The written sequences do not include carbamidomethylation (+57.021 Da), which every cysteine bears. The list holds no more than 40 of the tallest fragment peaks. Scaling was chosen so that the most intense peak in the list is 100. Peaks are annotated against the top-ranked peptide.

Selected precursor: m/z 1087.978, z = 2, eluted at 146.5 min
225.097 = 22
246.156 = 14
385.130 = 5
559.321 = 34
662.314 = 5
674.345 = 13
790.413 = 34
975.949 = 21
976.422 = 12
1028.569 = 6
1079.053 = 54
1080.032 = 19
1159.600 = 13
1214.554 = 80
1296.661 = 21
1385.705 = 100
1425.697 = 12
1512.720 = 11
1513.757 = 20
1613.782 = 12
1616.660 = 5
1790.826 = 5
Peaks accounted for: 246.156 y2 +AR, 559.321 y5 +AIE, 674.345 y6 +D, 1028.569 y9 +QLI, 1159.600 y10 +M, 1296.661 y11 +H, 1425.697 y12 +E, 1790.826 y15 +SYD, 975.949 y16 2+ +C, 225.097 b2 +SH, 385.130 b3 +C, 1616.660 b13
Shortlist:
#1 SHCSYDEHMQLIDAIEAR (0.75)
#2 SHCSYDEHMQLIDALEAR (0.25)
Leucine and isoleucine cannot be told apart here.
Measured neutral mass: 2173.941 Da

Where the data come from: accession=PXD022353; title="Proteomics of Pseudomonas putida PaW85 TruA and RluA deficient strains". This sample is of Pseudomonas putida KT2440 origin. Sample details: strain: PaW85 (KT2440 isogenic); material: whole cells; genotype: wild type; medium: M9 glucose + casamino acids; time: mid-log phase. The digest was prepared with trypsin. Source instrument: LTQ Orbitrap XL.